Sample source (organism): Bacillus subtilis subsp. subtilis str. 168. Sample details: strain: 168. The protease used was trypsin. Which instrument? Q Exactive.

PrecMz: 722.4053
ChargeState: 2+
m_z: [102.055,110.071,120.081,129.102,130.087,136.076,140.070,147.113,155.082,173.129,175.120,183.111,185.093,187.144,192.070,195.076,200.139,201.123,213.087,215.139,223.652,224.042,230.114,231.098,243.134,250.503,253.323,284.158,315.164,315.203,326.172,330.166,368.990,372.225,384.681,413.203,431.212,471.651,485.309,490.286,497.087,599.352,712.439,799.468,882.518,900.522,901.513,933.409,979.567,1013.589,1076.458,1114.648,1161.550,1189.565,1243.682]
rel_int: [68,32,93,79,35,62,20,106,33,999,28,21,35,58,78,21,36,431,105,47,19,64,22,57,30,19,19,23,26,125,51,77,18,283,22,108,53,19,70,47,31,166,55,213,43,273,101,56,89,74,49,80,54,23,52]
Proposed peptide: SIETLTSINIGPAK
ID confidence: 99%
Other candidates: none in contention
Modifications: none; Share of listed intensity explained: 75%; Bonds covered: 11 of 13; Taxon: Bacillus subtilis; Stretches of unproven order: S1-I2, P12-A13
Assigned peaks: 147.113 y1; 315.203 y3; 372.225 y4; 485.309 y5; 599.352 y6; 712.439 y7; 799.468 y8; 900.522 y9; 1114.648 y11; 1243.682 y12; 201.123 b2; 330.166 b3; 431.212 b4; 129.102 y1-H2O; 130.087 y1-NH3; 200.139 y2-H2O; 183.111 b2-H2O; 413.203 b4-H2O; 173.129 a2; 155.082 internal-GP; 187.144 internal-TL-CO; 213.087 internal-ET-H2O; 215.139 internal-TL; 231.098 internal-ET; 243.134 internal-IE; 315.164 internal-SIN; 102.055 imm. E